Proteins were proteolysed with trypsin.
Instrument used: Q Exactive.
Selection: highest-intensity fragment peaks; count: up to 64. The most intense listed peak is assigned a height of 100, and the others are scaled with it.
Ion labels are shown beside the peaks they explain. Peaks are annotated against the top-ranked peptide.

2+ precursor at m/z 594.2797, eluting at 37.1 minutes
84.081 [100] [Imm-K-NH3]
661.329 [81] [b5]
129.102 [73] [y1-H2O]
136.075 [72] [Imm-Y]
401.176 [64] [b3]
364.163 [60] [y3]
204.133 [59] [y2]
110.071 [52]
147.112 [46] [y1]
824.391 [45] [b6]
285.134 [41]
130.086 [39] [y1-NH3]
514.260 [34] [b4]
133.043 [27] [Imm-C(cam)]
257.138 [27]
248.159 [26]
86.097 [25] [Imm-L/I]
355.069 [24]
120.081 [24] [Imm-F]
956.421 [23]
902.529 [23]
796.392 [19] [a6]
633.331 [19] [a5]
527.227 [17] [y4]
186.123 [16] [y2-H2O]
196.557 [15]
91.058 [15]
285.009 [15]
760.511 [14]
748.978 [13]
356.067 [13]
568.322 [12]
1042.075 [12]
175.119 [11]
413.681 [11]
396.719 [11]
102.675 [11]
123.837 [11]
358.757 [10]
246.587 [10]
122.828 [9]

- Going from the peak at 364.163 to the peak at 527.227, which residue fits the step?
  Difference 163.064, in line with tyrosine (Y) (residue mass 163.063).

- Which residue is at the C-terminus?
  K (lysine).

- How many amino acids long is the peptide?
  The peptide is 9 residues long.

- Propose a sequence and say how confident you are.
  REDIFYC[+57.0215]GK
Estimated confidence: 99%